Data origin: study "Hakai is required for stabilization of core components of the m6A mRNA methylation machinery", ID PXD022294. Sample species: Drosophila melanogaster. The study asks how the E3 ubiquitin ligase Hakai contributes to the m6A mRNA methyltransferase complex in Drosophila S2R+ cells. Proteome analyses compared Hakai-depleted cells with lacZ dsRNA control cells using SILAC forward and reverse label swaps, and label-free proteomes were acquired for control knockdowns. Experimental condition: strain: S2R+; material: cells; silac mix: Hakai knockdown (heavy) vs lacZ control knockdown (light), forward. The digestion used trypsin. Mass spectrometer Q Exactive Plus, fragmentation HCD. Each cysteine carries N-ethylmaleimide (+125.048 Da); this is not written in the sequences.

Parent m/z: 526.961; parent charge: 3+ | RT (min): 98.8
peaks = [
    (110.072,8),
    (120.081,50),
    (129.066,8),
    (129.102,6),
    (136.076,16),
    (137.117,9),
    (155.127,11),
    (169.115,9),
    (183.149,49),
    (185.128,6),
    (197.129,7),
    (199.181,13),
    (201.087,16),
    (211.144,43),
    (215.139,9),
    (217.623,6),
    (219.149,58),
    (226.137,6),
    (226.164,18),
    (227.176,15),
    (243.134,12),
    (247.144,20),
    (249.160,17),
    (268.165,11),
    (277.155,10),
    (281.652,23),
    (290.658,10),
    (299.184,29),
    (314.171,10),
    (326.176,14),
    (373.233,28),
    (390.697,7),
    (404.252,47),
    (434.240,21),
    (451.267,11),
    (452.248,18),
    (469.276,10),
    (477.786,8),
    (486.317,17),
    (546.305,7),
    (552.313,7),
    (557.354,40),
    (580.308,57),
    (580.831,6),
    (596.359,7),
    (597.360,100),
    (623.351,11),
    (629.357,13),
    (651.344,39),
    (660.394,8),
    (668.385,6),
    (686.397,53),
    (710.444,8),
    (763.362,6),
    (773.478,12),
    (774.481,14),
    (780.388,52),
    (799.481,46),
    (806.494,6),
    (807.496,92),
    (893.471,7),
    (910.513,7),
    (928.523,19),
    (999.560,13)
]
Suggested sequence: R(+10.01)TPSQAELEALFAK(+8.01) (confident, 99%)
Modifications: a heavy SILAC label on R1 and a heavy SILAC label on K14; Theoretical neutral mass: 1577.8532 Da; Cleavages seen: 11 of 13; Source protein: DREAM (Strica, Q7KHK9); Position in protein: 79-92; Species: Drosophila melanogaster; Observed mass: 1577.861 Da; Order not fixed by the main ion series: R1-T2, P3-S4
Assignments: {"y1": 155.127, "y2": 226.164, "y3": 373.233, "y4": 486.317, "y5": 557.354, "y6": 686.397, "y7": 799.481, "y8": 928.523, "y9": 999.560, "b2": 268.165, "b4": 452.248, "b5": 580.308, "b5^2": 290.658, "b6": 651.344, "b6^2": 326.176, "b7": 780.388, "b7^2": 390.697, "b8": 893.471, "y1-H2O": 137.117, "y6-H2O": 668.385, "y8-H2O": 910.513, "b4-H2O": 434.240, "b4-H2O^2": 217.623, "b5-H2O^2": 281.652, "b7-NH3": 763.362, "a5": 552.313, "a6": 623.351, "AL internal": 185.128, "AE internal": 201.087, "EL-CO internal": 215.139, "EL internal": 243.134, "AEL internal": 314.171, "immonium F": 120.081}